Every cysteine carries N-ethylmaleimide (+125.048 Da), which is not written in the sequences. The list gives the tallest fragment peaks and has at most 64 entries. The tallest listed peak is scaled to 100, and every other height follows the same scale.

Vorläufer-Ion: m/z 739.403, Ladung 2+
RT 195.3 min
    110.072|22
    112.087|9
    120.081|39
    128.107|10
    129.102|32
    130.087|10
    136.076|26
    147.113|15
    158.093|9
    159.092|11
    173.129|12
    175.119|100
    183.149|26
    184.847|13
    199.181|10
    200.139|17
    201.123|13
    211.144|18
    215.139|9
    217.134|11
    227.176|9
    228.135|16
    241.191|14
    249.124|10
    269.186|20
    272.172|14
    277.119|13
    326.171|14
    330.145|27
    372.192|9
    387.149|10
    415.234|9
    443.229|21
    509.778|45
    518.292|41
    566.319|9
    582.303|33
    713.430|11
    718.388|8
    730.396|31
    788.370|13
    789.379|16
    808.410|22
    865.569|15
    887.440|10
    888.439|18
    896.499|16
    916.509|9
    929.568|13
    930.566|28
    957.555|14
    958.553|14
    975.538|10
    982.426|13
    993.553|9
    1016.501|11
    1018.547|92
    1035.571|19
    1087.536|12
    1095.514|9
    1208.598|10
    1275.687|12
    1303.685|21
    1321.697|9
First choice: (pyro)-QFALPISRPYFR
Conf.: highly likely, 90%
Alternative assignments: nothing close
Modified residues: cyclisation to pyroglutamate on the N-terminus; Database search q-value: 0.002; Species: Drosophila melanogaster
Peaks accounted for:
    110.072|22 = unassigned
    112.087|9 = immonium R-NH3
    120.081|39 = immonium F
    128.107|10 = unassigned
    129.102|32 = unassigned
    130.087|10 = unassigned
    136.076|26 = immonium Y
    147.113|15 = unassigned
    158.093|9 = y1-NH3
    159.092|11 = unassigned
    173.129|12 = IS-CO internal
    175.119|100 = y1
    183.149|26 = LP-CO internal
    184.847|13 = unassigned
    199.181|10 = unassigned
    200.139|17 = unassigned
    201.123|13 = IS internal
    211.144|18 = LP internal
    215.139|9 = unassigned
    217.134|11 = unassigned
    227.176|9 = unassigned
    228.135|16 = unassigned
    241.191|14 = unassigned
    249.124|10 = unassigned
    269.186|20 = unassigned
    272.172|14 = unassigned
    277.119|13 = unassigned
    326.171|14 = unassigned
    330.145|27 = b3
    372.192|9 = unassigned
    387.149|10 = unassigned
    415.234|9 = a4
    443.229|21 = b4
    509.778|45 = y8-NH3^2+
    518.292|41 = y8^2+
    566.319|9 = y9-NH3^2+
    582.303|33 = y4
    713.430|11 = unassigned
    718.388|8 = unassigned
    730.396|31 = parent-H2O^2+
    788.370|13 = unassigned
    789.379|16 = unassigned
    808.410|22 = y6-NH3
    865.569|15 = unassigned
    887.440|10 = unassigned
    888.439|18 = unassigned
    896.499|16 = b8
    916.509|9 = unassigned
    929.568|13 = unassigned
    930.566|28 = unassigned
    957.555|14 = unassigned
    958.553|14 = unassigned
    975.538|10 = b9-H2O
    982.426|13 = unassigned
    993.553|9 = b9
    1016.501|11 = unassigned
    1018.547|92 = y8-NH3
    1035.571|19 = y8
    1087.536|12 = unassigned
    1095.514|9 = unassigned
    1208.598|10 = unassigned
    1275.687|12 = a11
    1303.685|21 = b11
    1321.697|9 = unassigned

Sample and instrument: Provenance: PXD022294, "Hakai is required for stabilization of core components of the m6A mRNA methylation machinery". Species of origin: Drosophila melanogaster. Recorded for this sample: strain: S2R+; material: cells; genotype: control knockdown (lacZ dsRNA). Digestion: trypsin. Acquired on Q Exactive Plus with HCD.